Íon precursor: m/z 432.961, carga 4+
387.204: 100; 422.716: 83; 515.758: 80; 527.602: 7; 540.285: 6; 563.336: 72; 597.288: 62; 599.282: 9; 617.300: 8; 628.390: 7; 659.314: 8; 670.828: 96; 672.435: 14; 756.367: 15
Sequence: MEKFYWAPTREDR, probable, 90%
Molecular formula: C78H113N21O22S | Matched intensity: 80% | Backbone bonds with an ion: 5 of 12 | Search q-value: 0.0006
Ion assignments: 387.204: y6 2+; 422.716: y7 2+; 515.758: y8 2+; 597.288: y9 2+; 599.282: int(PTRED); 659.314: y5-NH3; 670.828: y10 2+; 756.367: y6-NH3

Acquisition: Sample: Arabidopsis thaliana. Conditions of this sample: strain: Col-0; time: 2.5 weeks growth; medium: soil, 16 hour photoperiod. Cleavage enzyme: trypsin. Spectra were acquired on Q Exactive.